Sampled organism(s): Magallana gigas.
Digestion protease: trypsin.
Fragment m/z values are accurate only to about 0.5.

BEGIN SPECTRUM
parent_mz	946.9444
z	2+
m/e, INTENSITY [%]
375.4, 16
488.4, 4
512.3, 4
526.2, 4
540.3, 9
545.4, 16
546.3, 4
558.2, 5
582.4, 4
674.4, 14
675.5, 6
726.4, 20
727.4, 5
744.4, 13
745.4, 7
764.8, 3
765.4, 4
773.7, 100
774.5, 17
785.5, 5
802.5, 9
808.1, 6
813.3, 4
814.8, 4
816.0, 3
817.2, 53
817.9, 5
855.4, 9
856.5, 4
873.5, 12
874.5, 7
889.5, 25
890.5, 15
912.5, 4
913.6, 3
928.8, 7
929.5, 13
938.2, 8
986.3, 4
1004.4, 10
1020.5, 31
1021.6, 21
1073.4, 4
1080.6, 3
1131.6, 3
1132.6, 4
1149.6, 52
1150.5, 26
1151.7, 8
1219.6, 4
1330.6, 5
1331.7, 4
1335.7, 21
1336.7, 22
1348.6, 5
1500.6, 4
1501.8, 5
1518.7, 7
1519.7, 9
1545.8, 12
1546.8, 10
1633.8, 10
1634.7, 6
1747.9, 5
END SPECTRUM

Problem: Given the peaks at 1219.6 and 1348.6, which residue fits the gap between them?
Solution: Observed difference: 129.0. Matching residue: glutamate (E). Residue mass: 129.0.

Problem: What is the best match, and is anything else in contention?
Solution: EMSPLWEM(ox)AQEGIDIK (confident)

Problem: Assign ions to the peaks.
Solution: {"y13^2": 773.7, "y14^2": 817.2, "y10": 1149.6, "y9": 1020.5, "y10 M+1": 1150.5, "y11 M+1": 1336.7, "y9 M+1": 1021.6, "y11": 1335.7, "b6-H2O": 726.4, "y5": 545.4, "y3": 375.4, "y6": 674.4, "b6": 744.4, "y8 or b7": 873.5, "y13": 1545.8, "b14": 1633.8, "y13 M+1": 1546.8, "b5-H2O": 540.3, "y7": 802.5, "b7-H2O": 855.4, "p-H2O^2": 938.2, "b6 M+1": 745.4, "b13": 1518.7, "b14 M+1": 1634.7, "y6 M+1": 675.5, "b6-H2O M+1": 727.4, "b13-NH3": 1501.8, "b5": 558.2, "b11-H2O": 1330.6, "y7-NH3": 785.5, "b11": 1348.6, "y5 M+1": 546.3, "b9-H2O": 1073.4, "b10": 1219.6, "b13-H2O": 1500.6, "y4": 488.4, "y10-NH3": 1132.6, "y10-H2O": 1131.6}

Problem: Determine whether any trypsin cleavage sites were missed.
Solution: Zero missed sites.

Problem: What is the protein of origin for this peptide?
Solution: cysteine desulfurase (CGI_10010415, K1QKG9), residues 445 to 460 (other genes whose proteins hold it: 2).

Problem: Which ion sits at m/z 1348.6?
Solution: m/z 1348.6 is assigned as b11, that is, the first 11 residues (EMSPLWEMAQE), charge 1+.

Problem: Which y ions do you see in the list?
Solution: y3, y4, y5, y6, y7, y9, y10, y11, y13 and y14.